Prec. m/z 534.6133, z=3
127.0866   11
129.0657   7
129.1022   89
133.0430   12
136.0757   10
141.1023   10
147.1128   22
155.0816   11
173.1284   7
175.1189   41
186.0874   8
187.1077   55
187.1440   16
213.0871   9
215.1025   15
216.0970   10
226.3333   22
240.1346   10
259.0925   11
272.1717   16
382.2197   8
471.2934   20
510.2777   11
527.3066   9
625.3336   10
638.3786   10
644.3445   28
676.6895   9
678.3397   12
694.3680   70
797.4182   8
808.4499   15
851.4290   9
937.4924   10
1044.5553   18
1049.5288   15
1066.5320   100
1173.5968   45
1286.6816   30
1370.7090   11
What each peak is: 175.1189 = y1; 272.1717 = y2; 1044.5553 = y9; 1173.5968 = y10; 1286.6816 = y11; 694.3680 = y12++; 215.1025 = b2; 1370.7090 = y12-NH3; 187.1077 = a2
Assignment: DVTLEASRENSKPR
Assignment confidence: high, 90%
Alternatives: none
Modified residues: none | Molecular formula: C65H112N22O25 | Precursor error: +0.7 ppm | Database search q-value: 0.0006

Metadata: The sample was sourced from Rattus norvegicus. Sample details: strain: Brown Norway; material: visual cortex. For digestion, trypsin was used. Instrument used: Orbitrap Exploris 480.